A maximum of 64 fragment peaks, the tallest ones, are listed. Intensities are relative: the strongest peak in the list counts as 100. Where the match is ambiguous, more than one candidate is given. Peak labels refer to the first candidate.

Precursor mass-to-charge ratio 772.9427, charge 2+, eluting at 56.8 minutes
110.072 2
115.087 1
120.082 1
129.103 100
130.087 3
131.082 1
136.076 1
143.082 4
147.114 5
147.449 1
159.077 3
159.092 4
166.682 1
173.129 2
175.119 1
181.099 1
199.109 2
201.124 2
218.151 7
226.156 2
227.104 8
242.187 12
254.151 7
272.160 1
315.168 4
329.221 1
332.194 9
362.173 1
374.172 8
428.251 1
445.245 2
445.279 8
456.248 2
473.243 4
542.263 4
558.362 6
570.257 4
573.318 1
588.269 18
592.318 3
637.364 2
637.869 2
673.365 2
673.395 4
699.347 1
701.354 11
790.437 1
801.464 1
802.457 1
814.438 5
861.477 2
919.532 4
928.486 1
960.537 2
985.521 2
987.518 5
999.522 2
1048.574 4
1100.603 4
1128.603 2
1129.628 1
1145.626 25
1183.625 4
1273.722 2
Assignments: [(120.082, "immonium F"), (129.103, "y1-H2O+"), (130.087, "y1-NH3+"), (131.082, "a2+"), (147.114, "y1+"), (159.077, "b2+"), (201.124, "y2-NH3+"), (218.151, "y2+"), (254.151, "b3-H2O+"), (272.160, "b3+"), (315.168, "y3-NH3+"), (329.221, "int. SLK"), (332.194, "y3+"), (362.173, "int. FVD"), (374.172, "int. PEF"), (428.251, "y4-NH3+"), (445.279, "y4+"), (456.248, "int. DIIN"), (473.243, "int. PEFV"), (558.362, "y5+"), (573.318, "y10++"), (588.269, "int. PEFVD"), (637.364, "y11++"), (637.869, "y11++ 13C"), (673.395, "y6+"), (701.354, "int. PEFVDI"), (919.532, "y8+"), (987.518, "b9+"), (1048.574, "y9+"), (1100.603, "b10+"), (1128.603, "y10-NH3+"), (1145.626, "y10+"), (1273.722, "y11+")]
Candidate: ASLKPEFVDIINAK
Conf.: high, 99%
Molecular formula: C71H117N17O21; Source protein: Triosephosphate isomerase (TPI1, P60174); Species: Homo sapiens; Order not fixed by the main ion series: A1-S2, F7-V8

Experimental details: Origin (species): Homo sapiens. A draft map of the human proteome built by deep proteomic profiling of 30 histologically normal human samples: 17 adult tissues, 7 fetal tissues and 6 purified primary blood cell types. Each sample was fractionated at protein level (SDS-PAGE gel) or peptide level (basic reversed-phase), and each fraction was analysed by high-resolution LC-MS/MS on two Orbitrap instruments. The sample: clinical group: histologically normal; time: adult; material: heart; extract: basic reversed-phase peptide fractionation; method: basic reversed-phase fractionation, LTQ Orbitrap Velos; fraction: 18. Frag. method: HCD.